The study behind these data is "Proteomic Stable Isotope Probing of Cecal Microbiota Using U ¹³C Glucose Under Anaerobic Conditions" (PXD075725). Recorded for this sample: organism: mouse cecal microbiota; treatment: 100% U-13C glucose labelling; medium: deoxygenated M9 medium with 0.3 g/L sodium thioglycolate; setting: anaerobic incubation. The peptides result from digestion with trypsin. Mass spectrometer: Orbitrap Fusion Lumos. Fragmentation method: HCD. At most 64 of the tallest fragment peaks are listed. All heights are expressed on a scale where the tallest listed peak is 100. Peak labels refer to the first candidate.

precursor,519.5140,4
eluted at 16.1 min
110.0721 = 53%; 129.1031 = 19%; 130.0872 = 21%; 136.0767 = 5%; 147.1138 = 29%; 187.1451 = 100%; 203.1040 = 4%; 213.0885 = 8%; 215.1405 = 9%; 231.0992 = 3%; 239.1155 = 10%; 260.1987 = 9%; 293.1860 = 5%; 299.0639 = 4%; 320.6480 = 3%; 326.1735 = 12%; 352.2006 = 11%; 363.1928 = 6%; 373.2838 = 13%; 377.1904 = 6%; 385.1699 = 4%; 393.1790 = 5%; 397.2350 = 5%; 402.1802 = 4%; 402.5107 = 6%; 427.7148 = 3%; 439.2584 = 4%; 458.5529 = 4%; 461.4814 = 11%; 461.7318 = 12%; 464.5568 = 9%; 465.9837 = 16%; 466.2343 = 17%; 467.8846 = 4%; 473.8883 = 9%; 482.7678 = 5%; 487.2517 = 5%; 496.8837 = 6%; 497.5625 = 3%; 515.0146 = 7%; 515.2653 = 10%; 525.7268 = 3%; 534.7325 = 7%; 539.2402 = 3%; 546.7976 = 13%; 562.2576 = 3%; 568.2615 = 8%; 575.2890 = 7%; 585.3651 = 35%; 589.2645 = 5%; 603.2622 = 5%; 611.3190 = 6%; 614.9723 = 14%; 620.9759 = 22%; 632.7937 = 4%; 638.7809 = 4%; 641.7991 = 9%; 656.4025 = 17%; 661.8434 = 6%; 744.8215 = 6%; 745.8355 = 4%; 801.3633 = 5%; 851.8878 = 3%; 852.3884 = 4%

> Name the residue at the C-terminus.
Lysine (K)

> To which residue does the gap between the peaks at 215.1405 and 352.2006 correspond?
The two peaks differ by 137.0601; this matches histidine (H), residue mass 137.0589.

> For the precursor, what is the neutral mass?
2074.027 Da, from (m/z − 1.00728) × 4.

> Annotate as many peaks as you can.
110.0721: H immonium
129.1031: y1-H2O
130.0872: y1-NH3
136.0767: Y immonium
147.1138: y1
187.1451: y3²⁺
203.1040: int TE-CO
213.0885: int PD
215.1405: b2
231.0992: int TE
239.1155: int HT
260.1987: y2
293.1860: y5²⁺
326.1735: int PDL
352.2006: b3
373.2838: y3
377.1904: b6²⁺
397.2350: y7²⁺
402.1802: int HTY
427.7148: b7²⁺
439.2584: int PDLL
465.9837: y18⁴⁺
466.2343: y18⁴⁺+i
473.8883: b14³⁺
482.7678: y10²⁺
487.2517: y15³⁺
497.5625: b15³⁺
515.0146: precursor-H2O⁴⁺
515.2653: precursor-NH3⁴⁺
539.2402: int HTYH
546.7976: y12²⁺
568.2615: b17³⁺
575.2890: y17³⁺
585.3651: y5
611.3190: y13²⁺
620.9759: y18³⁺
632.7937: b13-H2O²⁺
641.7991: b13²⁺
656.4025: y6
661.8434: y14²⁺
851.8878: b17²⁺
852.3884: b17²⁺+i

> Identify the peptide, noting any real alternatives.
TIHTYHTEGAGGGHAPDLLK
Match confidence: very high, 99%
Alternative assignments: none